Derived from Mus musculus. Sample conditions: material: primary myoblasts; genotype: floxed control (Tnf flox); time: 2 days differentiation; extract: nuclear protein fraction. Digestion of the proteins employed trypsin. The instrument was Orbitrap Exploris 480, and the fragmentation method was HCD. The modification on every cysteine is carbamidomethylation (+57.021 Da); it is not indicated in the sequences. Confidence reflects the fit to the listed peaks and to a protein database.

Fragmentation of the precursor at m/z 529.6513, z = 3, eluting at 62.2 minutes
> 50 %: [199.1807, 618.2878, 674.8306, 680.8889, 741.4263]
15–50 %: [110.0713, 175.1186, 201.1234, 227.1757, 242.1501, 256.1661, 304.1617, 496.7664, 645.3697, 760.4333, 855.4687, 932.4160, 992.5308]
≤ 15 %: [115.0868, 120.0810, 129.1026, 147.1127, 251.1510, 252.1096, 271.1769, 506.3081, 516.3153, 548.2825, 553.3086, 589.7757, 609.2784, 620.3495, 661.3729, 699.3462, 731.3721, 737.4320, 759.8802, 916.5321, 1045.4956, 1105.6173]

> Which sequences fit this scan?
LLAALLHNPQLVER - 99%

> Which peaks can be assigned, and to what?
- 110.07: immonium H
- 175.12: y1
- 199.18: a2
- 227.18: b2
- 242.15: internal QL
- 251.15: internal LH
- 252.11: internal HN
- 256.17: internal LAA
- 304.16: y2
- 496.77: y8^2+
- 516.32: y4
- 553.31: y9^2+
- 645.37: y11^2+
- 680.89: y12^2+
- 737.43: y13^2+
- 741.43: y6
- 855.47: y7
- 992.53: y8
- 1105.62: y9

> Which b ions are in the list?
b2.

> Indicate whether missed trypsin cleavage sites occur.
None.

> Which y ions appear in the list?
y1, y2, y4, y6, y7, y8, y9, y11, y12 and y13.

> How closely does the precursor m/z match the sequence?
Theory gives m/z 529.6507; the error is then +1.0 ppm.